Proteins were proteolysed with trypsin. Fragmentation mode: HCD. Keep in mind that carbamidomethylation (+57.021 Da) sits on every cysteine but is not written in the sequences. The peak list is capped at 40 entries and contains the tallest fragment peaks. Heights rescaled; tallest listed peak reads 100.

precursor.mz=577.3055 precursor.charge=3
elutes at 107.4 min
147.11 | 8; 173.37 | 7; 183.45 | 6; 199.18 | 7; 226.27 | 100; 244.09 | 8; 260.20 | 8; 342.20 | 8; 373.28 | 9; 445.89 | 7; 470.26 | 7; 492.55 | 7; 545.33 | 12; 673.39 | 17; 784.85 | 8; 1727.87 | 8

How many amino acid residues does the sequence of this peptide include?
It has 15 residues.

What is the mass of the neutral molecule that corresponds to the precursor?
1728.895 Da, where the mass equals 3 times (m/z − 1.00728).

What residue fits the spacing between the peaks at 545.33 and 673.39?
Between the peaks lies a gap of 128.06, matching glutamine (Q), for which the residue mass is 128.06.

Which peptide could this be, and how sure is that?
LLDQVVEEMQGDLIK (0.99)

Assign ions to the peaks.
147.11,y1
260.20,y2
373.28,y3
545.33,y5
673.39,y6
342.20,b3
470.26,b4
199.18,a2

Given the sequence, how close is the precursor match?
Calculated m/z: 577.3062; error: -1.2 ppm.